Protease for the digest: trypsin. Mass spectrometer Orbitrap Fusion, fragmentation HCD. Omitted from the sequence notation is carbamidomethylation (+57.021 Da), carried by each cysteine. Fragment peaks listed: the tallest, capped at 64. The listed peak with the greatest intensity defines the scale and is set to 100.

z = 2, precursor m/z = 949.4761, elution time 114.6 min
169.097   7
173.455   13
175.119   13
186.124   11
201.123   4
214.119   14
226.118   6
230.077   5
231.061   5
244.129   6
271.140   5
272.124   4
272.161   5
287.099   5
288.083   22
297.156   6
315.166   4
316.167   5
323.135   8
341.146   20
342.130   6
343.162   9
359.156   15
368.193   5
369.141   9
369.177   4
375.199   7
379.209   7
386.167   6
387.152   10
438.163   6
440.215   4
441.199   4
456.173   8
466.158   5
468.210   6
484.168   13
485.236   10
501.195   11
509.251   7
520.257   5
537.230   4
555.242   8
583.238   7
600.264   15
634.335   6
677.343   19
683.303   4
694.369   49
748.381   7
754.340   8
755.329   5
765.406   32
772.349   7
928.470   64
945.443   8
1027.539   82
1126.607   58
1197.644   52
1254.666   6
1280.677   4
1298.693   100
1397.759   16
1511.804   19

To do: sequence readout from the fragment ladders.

The precursor m/z of 949.4761 at charge 2+ translates to a neutral mass of 1896.938 Da.

The y-ion series, read from the C-terminus, with a start of 19.018 (water plus a proton):
y1 175.119: +156.101 = R
y3 379.209: +204.090 = a gap that fits F + G (order open)
y? 694.369: +315.160 = a stretch of undetermined residues
y? 765.406: +71.037 = A
y? 928.470: +163.064 = Y
y? 1027.539: +99.069 = V
y? 1126.607: +99.068 = V
y? 1197.644: +71.037 = A
y? 1298.693: +101.049 = T
y? 1397.759: +99.066 = V
y? 1511.804: +114.045 = N
What is left from the last y ion to MH+: 386.14 = a stretch of undetermined residues

From a start of one proton (1.007), the b ions read from the N-terminal end:
b2 231.061: +230.054 = a gap consistent with D + D
b3 288.083: +57.022 = G
b4 387.152: +99.069 = V
b5 501.195: +114.043 = N
b6 600.264: +99.069 = V
b8 772.349: +172.085 = a gap that fits A + T (order open)

Result: [230.054 Da]GVNVTAVVYA[315.160 Da][204.090 Da]R, incomplete where a mass is shown.

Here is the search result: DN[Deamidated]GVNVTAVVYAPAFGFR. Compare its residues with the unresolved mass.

DN[Deamidated] weighs 230.054, for the gap of 230.054.
PAF weighs 315.158, for the gap of 315.160.
GF weighs 204.090, for the gap of 204.090.
The whole peptide comes to 1896.937 Da, against 1896.938 measured.

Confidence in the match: strong
Fragment annotation:
169.10,int AP
175.12,y1
186.12,int VN-CO
201.12,int VT
214.12,int VN
231.06,b2
271.14,int GVN
272.12,int N[Deamidated]GV
272.16,int VTA
288.08,b3
297.16,int NVT-H2O
315.17,int NVT
316.17,int PAF
359.16,a4
369.14,b4-H2O
379.21,y3
386.17,int N[Deamidated]GVN
387.15,b4
484.17,b5-NH3
501.20,b5
509.25,y4-NH3
520.26,int PAFGF
583.24,b6-NH3
600.26,b6
677.34,y6-NH3
683.30,b7-H2O
694.37,y6
748.38,y7-NH3
754.34,b8-H2O
755.33,b8-NH3
765.41,y7
772.35,b8
928.47,y8
1027.54,y9
1126.61,y10
1197.64,y11
1280.68,y12-H2O
1298.69,y12
1397.76,y13
1511.80,y14